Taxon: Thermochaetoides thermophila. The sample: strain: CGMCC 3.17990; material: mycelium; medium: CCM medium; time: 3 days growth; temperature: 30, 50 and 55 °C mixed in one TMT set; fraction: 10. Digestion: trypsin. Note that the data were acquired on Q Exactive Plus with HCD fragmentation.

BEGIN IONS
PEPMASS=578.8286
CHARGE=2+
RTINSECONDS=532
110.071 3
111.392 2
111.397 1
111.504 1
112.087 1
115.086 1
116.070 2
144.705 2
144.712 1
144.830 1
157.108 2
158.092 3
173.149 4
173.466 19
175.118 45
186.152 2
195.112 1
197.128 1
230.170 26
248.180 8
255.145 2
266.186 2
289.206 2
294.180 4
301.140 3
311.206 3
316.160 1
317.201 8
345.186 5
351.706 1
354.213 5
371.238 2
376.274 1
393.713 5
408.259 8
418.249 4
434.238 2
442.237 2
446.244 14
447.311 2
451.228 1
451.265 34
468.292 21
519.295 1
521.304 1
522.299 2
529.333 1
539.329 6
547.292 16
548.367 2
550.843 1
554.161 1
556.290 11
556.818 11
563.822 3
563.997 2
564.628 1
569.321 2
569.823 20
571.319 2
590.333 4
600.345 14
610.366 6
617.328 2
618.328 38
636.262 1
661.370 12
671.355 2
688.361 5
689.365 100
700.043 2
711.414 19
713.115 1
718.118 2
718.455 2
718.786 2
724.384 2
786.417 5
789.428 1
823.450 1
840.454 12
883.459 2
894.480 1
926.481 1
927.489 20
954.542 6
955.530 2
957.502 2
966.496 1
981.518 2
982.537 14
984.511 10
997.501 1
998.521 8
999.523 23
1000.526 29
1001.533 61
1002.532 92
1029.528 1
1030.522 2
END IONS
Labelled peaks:
| m/z | ion |
|---|---|
| 175.118 | y_1+ +R |
| 371.238 | y_3+ +PV |
| 468.292 | y_4+ +P |
| 539.329 | y_5+ +A |
| 610.366 | y_6+ +A |
| 711.414 | y_7+ +T |
| 840.454 | y_8+ +E |
| 317.201 | b_1+ +[TMT6plex]-S |
| 446.244 | b_2+ +E |
| 547.292 | b_3+ +T |
| 618.328 | b_4+ +A |
| 689.365 | b_5+ +A |
| 786.417 | b_6+ +P |
| 982.537 | b_8+ +PV |
| 157.108 | y_1-H2O+ |
| 158.092 | y_1-NH3+ |
| 354.213 | y_3-NH3+ |
| 451.265 | y_4-NH3+ |
| 522.299 | y_5-NH3+ |
| 671.355 | b_5-H2O+ |
| 289.206 | a_1+ |
| 418.249 | a_2+ |
| 519.295 | a_3+ |
| 590.333 | a_4+ |
| 661.370 | a_5+ |
| 954.542 | a_8+ |
| 569.823 | prec-H2O++ |
| 195.112 | internal PP |
| 197.128 | internal PV |
| 294.180 | internal PPV |
| 112.087 | immonium R-NH3 |
| 230.170 | intact tag |
What it could be:
  [TMT6plex]-SETAAPPVR, 99%
Chemical formula: C47[13C]4H86N13[15N]O16 | Precursor error: -2.1 ppm | Explained intensity: 51% | Backbone bonds with an ion: 7 of 8 | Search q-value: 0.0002 | Species: Chaetomium thermophilum